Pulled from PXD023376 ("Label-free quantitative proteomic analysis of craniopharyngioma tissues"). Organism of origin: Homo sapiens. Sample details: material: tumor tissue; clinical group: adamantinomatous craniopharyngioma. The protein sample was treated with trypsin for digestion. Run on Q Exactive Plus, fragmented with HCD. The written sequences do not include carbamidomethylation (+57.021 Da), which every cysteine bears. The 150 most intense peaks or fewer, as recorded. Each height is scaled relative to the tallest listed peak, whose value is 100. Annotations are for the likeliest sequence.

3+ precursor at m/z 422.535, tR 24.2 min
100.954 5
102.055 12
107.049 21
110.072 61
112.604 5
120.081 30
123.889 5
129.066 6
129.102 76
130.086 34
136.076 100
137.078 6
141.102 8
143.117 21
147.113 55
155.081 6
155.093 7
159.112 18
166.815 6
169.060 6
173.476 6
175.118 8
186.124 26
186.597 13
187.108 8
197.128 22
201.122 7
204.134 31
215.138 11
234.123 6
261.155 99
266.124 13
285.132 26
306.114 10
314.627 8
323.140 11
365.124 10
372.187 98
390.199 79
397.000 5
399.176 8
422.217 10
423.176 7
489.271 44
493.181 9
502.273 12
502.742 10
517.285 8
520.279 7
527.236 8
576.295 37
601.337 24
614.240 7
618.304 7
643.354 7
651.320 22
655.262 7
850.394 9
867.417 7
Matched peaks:
147.113  y(1) +K
204.134  y(2) +G
261.155  y(3) +G
390.199  y(4) +E
489.271  y(5) +V
576.295  y(6) +S
867.417  y(8) +QY
502.742  y(9)++ +H
399.176  b(3) +NFH
527.236  b(4) +Q
129.102  y(1)-H2O
130.086  y(1)-NH3
186.124  y(2)-H2O
187.108  y(2)-NH3
372.187  y(4)-H2O
186.597  y(4)-H2O++
850.394  y(8)-NH3
234.123  a(2)
266.124  internal-HQ
285.132  internal-FH
102.055  immonium E
110.072  immonium H
120.081  immonium F
136.076  immonium Y
137.078  immonium Y isotope
Leading candidate: NFHQYSVEGGK, probability 99%
Modified residues: none; Elemental formula: C56H80N16O18; Theoretical neutral mass: 1264.5836 Da; Matched intensity: 73%; Bond coverage: 9 of 10; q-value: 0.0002; From protein: Protein S100-A14 (S100A14, Q9HCY8); Position in protein: 28-38; Neutral mass: 1264.583 Da; Residues whose order the peaks leave open: N1-F2